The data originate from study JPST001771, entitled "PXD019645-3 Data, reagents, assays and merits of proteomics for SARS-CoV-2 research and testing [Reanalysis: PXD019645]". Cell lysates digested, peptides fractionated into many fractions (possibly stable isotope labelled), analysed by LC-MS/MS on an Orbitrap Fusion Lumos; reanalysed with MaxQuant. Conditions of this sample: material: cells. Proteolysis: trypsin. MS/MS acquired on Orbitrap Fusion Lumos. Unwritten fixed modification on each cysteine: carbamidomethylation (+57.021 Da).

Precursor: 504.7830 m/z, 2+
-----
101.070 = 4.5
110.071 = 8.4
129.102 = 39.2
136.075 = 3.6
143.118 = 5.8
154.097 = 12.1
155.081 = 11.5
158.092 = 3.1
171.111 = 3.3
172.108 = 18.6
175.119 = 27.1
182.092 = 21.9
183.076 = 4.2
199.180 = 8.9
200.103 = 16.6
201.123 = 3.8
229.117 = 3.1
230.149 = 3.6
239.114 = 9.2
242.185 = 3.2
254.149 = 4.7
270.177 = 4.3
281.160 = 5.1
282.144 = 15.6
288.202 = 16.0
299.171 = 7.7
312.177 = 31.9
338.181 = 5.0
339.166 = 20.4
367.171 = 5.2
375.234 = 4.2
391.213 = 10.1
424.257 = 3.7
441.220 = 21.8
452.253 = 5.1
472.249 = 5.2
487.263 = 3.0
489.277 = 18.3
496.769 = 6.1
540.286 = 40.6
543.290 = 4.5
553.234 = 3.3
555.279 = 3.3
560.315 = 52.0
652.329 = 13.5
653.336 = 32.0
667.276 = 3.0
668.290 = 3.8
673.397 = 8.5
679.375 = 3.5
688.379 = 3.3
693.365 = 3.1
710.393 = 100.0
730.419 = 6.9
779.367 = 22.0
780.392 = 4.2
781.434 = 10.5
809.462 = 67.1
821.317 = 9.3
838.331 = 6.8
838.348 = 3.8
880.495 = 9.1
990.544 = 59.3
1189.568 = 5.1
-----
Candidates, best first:
- QAVGLVEHR (99%)
Calculated monoisotopic mass: 1007.5512 Da; Precursor error: +0.2 ppm; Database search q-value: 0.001
Assignments: y6 (710.39), y7 (809.46), y4 (540.29), y2 (312.18), y1 (175.12), b2-H2O (182.09), y3 (441.22), b4-NH3 (339.17), a2 (172.11), b2 (200.10), b3-NH3 (282.14), y8 (880.50), imm H (110.07), b3 (299.17), int AV-CO (143.12), b3-H2O (281.16), b5-NH3 (452.25), b4-H2O (338.18), a1 (101.07), b2-NH3 (183.08), int VE-CO (201.12), b7-H2O (679.38), int AV (171.11), y6-NH3 (693.37), int VE (229.12), y1-NH3 (158.09)